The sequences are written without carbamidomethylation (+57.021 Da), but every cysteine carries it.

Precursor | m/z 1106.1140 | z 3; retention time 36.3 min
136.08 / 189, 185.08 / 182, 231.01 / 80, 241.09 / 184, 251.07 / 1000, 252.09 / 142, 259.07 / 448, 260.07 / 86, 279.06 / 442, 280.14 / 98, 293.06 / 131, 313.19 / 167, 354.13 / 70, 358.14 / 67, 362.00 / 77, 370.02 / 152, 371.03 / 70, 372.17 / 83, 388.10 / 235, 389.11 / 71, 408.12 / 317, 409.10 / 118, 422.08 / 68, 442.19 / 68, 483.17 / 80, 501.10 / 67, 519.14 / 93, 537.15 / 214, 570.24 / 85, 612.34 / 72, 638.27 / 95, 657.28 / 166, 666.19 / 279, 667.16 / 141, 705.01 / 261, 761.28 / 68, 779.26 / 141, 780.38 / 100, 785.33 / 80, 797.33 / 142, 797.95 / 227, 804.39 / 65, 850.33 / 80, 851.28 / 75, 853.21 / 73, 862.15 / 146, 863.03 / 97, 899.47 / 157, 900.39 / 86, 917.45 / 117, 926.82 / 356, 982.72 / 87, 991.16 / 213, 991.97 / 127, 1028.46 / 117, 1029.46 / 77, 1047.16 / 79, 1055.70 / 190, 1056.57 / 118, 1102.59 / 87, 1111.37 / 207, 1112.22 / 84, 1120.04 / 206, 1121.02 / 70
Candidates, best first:
1. DYEEELANDQEEEEGQGEGHENQSQEQR[+10.0083]	0.99
Cleavages seen: 19 of 27
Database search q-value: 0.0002
Protein match: Cell division control protein 3 (CDC3, P32457)
Protein's organism: Saccharomyces cerevisiae
Measured neutral mass: 3315.320 Da
Matched peaks:
136.08 / 189 <immonium Y>, 185.08 / 182 <y1>, 231.01 / 80 <unknown>, 241.09 / 184 <unknown>, 251.07 / 1000 <a2>, 252.09 / 142 <unknown>, 259.07 / 448 <unknown>, 260.07 / 86 <unknown>, 279.06 / 442 <b2>, 280.14 / 98 <unknown>, 293.06 / 131 <unknown>, 313.19 / 167 <y2>, 354.13 / 70 <unknown>, 358.14 / 67 <unknown>, 362.00 / 77 <unknown>, 370.02 / 152 <unknown>, 371.03 / 70 <unknown>, 372.17 / 83 <unknown>, 388.10 / 235 <unknown>, 389.11 / 71 <unknown>, 408.12 / 317 <b3>, 409.10 / 118 <b3 M+1>, 422.08 / 68 <unknown>, 442.19 / 68 <y3>, 483.17 / 80 <unknown>, 501.10 / 67 <unknown>, 519.14 / 93 <b4-18>, 537.15 / 214 <b4>, 570.24 / 85 <y4>, 612.34 / 72 <unknown>, 638.27 / 95 <unknown>, 657.28 / 166 <y5>, 666.19 / 279 <b5>, 667.16 / 141 <b5 M+1>, 705.01 / 261 <y12^2+>, 761.28 / 68 <b6-18>, 779.26 / 141 <b6>, 780.38 / 100 <unknown>, 785.33 / 80 <y6>, 797.33 / 142 <y14^2+>, 797.95 / 227 <unknown>, 804.39 / 65 <unknown>, 850.33 / 80 <b7>, 851.28 / 75 <unknown>, 853.21 / 73 <unknown>, 862.15 / 146 <y15^2+ or b14^2+>, 863.03 / 97 <unknown>, 899.47 / 157 <y7>, 900.39 / 86 <y7 M+1>, 917.45 / 117 <y16-18^2+>, 926.82 / 356 <y16^2+>, 982.72 / 87 <unknown>, 991.16 / 213 <y17^2+>, 991.97 / 127 <unknown>, 1028.46 / 117 <y8>, 1029.46 / 77 <y8 M+1>, 1047.16 / 79 <unknown>, 1055.70 / 190 <y18^2+>, 1056.57 / 118 <unknown>, 1102.59 / 87 <unknown>, 1111.37 / 207 <unknown>, 1112.22 / 84 <unknown>, 1120.04 / 206 <unknown>, 1121.02 / 70 <unknown>

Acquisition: The sample was taken from Saccharomyces cerevisiae. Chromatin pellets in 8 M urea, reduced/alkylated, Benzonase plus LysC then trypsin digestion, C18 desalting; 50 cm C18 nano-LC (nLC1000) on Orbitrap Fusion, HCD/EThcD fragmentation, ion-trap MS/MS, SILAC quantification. The sample: material: chromatin fraction. The protease used was trypsin. The mass spectrometer used was Orbitrap Fusion, with HCD as the fragmentation method. Low-resolution MS/MS; allow 0.5 m/z on fragment masses.